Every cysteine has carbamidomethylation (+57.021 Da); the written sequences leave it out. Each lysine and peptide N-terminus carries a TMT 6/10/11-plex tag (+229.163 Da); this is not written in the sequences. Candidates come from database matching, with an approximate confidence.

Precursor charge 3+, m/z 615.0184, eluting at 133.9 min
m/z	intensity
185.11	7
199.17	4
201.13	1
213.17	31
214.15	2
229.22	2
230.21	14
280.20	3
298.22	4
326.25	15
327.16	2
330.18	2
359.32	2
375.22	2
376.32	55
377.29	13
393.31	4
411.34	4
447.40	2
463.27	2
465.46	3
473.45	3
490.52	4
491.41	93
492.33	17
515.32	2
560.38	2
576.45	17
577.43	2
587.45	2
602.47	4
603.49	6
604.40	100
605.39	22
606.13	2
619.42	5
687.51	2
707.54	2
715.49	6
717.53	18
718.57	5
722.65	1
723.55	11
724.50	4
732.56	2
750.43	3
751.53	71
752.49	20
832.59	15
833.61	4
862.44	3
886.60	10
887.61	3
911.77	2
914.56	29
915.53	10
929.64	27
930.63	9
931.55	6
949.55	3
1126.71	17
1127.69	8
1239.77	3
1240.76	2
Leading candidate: FNIFYPDLIDK [99%]
Elemental formula: C84[13C]8H137N15[15N]2O22
Monoisotopic mass: 1842.0333 Da
Share of listed intensity explained: 72%
Bonds covered: 6 of 10
Protein match: Splicing factor Cactin (CACTIN, Q8WUQ7)
Protein positions: 678-688
Species: Homo sapiens
Observed mass: 1842.033 Da
Peak annotations: y1+ = 376.32; a2+ = 463.27; y6++ = 465.46; y2+ = 491.41; y2+ 13C = 492.33; a3+ = 576.45; b3+ or y3+ = 604.40; y4+ = 717.53; y4+ 13C = 718.57; a4+ = 723.55; b4+ = 751.53; b4+ 13C = 752.49; y5+ = 832.59; y5+ 13C = 833.61; a5+ = 886.60; b5+ = 914.56; b5+ 13C = 915.53; y6+ = 929.64; y6+ 13C = 930.63; b7+ = 1126.71; b7+ 13C = 1127.69

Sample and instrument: organism=Homo sapiens. Peptides were generated by digestion with trypsin. For these measurements the instrument was Orbitrap Fusion and fragmentation was done by HCD. Fragment tolerance: 0.5 m/z.